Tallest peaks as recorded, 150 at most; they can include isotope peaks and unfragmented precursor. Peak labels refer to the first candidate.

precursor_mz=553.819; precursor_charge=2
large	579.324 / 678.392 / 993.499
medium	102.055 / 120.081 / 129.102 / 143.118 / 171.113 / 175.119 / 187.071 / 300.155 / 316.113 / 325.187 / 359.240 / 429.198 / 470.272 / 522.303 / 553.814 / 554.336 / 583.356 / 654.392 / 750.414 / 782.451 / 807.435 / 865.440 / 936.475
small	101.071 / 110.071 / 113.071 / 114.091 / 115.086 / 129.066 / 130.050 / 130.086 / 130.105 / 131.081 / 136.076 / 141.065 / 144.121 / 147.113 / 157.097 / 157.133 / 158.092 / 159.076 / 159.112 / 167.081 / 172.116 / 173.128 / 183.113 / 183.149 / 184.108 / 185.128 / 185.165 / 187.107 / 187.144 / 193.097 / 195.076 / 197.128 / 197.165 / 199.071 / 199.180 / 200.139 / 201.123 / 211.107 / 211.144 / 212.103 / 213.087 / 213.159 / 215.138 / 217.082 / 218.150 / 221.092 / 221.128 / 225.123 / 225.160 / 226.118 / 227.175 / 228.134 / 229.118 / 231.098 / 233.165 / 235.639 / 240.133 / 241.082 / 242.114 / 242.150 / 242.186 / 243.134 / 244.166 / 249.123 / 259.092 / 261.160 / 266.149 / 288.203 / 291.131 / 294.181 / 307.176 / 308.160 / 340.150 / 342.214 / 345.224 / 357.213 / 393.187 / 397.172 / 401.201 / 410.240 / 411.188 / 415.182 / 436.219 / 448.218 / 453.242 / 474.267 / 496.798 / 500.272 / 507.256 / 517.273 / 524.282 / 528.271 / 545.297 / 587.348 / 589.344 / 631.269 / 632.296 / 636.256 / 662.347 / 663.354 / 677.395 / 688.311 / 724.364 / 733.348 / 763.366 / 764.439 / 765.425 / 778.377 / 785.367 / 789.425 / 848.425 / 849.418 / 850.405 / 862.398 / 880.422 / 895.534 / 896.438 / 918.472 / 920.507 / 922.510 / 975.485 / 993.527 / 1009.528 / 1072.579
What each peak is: y7 782.451, y4 470.272, y6 654.392, y1 175.119, b3 325.187, y5 583.356, b3-NH3 308.160, y8 895.534, y7-NH3 765.425, b2 212.103, y7-H2O 764.439, b3-H2O 307.176, a2 184.108, b5-NH3 507.256, b4 453.242, b5 524.282, b2-NH3 195.076, y9^2+ 496.798, b4-NH3 436.219, int(PIQA) 410.240, imm. Q 101.071, y1-NH3 158.092
Match: NPIQAIPTPR
Posterior probability: 99%
Other possibilities: none close
Modifications: none; Elemental formula: C49H83N15O14; Calculated mass: 1105.6244 Da; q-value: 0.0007; Measured neutral mass: 1105.623 Da

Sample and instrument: Organism: Nicotiana benthamiana. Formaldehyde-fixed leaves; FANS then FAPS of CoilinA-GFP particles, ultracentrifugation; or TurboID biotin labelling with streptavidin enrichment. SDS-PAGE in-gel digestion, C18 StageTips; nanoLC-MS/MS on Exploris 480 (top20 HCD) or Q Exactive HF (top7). Sample conditions: material: leaf nuclear fractions and isolated Cajal bodies; extract: fluorescence-activated sorted nuclei and particles, crosslink reversed; method: label-free, Orbitrap Exploris 480, top20 HCD; pooled peak list. The proteins underwent trypsin digestion. Fragments with a clear isotope pattern were recalculated as singly charged ions.